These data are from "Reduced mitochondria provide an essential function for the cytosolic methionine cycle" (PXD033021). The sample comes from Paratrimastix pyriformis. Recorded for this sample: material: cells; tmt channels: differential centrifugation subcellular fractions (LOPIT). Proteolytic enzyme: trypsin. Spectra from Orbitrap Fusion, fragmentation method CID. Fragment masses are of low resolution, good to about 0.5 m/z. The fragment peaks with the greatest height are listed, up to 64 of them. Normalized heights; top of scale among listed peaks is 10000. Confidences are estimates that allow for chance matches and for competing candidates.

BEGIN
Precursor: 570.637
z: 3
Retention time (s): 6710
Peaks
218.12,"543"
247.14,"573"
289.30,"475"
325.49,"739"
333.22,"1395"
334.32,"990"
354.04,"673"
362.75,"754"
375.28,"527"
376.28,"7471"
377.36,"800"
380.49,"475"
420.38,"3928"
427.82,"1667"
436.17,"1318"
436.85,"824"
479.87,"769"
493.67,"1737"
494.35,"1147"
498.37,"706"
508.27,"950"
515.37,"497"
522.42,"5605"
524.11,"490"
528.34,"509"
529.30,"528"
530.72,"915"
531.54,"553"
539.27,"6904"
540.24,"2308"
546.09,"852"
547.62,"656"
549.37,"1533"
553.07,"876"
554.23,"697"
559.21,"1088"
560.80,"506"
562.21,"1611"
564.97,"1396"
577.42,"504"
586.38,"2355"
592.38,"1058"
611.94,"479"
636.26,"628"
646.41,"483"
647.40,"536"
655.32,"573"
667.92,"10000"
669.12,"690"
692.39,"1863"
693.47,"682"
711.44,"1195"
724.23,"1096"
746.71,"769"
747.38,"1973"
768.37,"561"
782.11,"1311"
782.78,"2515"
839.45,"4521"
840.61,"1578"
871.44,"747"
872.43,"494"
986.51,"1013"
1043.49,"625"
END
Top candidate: [TMT6plex]-EIGYM[Oxidation]FGQYK[TMT6plex] (high, 99%)
Chemical formula: C74[13C]8H122N14[15N]2O21S | Theoretical neutral mass: 1708.8900 Da | Share of listed intensity explained: 61% | Backbone bonds with an ion: 7 of 9 | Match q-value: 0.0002 | Order taken from the database: E1-G3
Peak assignments:
| m/z | ion |
|---|---|
| 362.75 | y4++ |
| 376.28 | y1 |
| 377.36 | y1 isotope |
| 420.38 | b5++ |
| 436.17 | y5++ |
| 493.67 | b6++ |
| 522.42 | b7++ |
| 529.30 | b3 |
| 539.27 | y2 |
| 540.24 | y2 isotope |
| 564.97 | parent-H2O+++ |
| 577.42 | b8-H2O++ |
| 586.38 | b8++ |
| 667.92 | b9++ |
| 692.39 | b4 |
| 693.47 | b4 isotope |
| 839.45 | b5 |
| 840.61 | b5 isotope |
| 871.44 | y5 |
| 872.43 | y5 isotope |
| 986.51 | b6 |
| 1043.49 | b7 |